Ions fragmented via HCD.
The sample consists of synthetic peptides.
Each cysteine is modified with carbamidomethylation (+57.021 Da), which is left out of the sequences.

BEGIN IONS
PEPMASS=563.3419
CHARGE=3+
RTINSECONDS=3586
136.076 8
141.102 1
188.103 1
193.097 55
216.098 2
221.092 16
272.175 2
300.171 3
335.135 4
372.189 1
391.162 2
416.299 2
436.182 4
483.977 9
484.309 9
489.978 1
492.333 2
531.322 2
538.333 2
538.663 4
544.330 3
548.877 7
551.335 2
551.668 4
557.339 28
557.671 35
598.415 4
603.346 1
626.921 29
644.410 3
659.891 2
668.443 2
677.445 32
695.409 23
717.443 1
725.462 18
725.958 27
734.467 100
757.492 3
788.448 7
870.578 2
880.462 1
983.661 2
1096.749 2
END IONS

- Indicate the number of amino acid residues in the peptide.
  15 amino acid residues.

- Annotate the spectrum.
  136.08 (imm(Y)) | 188.10 (NT-CO internal) | 193.10 (a2+) | 216.10 (NT internal) | 221.09 (b2+) | 335.14 (b3+) | 372.19 (NTGV internal) | 416.30 (y3+) | 436.18 (b4+) | 489.98 (y13+++) | 492.33 (y8++) | 531.32 (y4+) | 548.88 (y9++) | 557.34 (precursor-H2O+++) | 557.67 (precursor-NH3+++) | 598.42 (y10++) | 626.92 (y11++) | 644.41 (y5+) | 668.44 (y12-H2O++) | 677.45 (y12++) | 725.46 (y13-H2O++) | 725.96 (y13-NH3++) | 734.47 (y13++) | 757.49 (y6+) | 870.58 (y7+) | 983.66 (y8+) | 1096.75 (y9+)

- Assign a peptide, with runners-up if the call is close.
  GYNTGVILLLLDKLR
Est. probability: 99%